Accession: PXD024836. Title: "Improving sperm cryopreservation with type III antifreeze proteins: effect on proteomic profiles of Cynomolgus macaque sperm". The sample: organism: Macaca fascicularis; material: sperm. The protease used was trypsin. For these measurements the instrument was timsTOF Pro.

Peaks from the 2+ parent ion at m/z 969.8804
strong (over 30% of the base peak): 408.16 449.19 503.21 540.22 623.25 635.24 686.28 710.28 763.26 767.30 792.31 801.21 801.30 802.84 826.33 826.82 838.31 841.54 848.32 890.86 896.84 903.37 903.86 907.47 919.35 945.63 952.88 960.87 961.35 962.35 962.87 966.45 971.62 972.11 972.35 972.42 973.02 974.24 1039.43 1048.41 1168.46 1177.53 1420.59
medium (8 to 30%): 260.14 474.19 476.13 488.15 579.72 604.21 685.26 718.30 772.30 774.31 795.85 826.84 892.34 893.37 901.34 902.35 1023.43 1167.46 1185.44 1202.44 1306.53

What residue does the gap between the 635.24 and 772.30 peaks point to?
The gap equals 137.06 and corresponds to histidine (H), which has a residue mass of 137.06.

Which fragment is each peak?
[(635.24, "y5"), (772.30, "y6"), (901.34, "y7"), (1048.41, "y8"), (826.33, "y13++"), (919.35, "y14++"), (474.19, "b4"), (763.26, "b6"), (1167.46, "b9"), (903.37, "b14++"), (838.31, "b13-NH3++"), (260.14, "a2"), (960.87, "prec-H2O++"), (961.35, "prec-NH3++"), (902.35, "y7 isotope"), (903.86, "b14++ isotope"), (1168.46, "b9 isotope")]

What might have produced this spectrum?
{"TWADEC[Carbamidomethyl]KFEHNNC[Carbamidomethyl]LD": "99%"}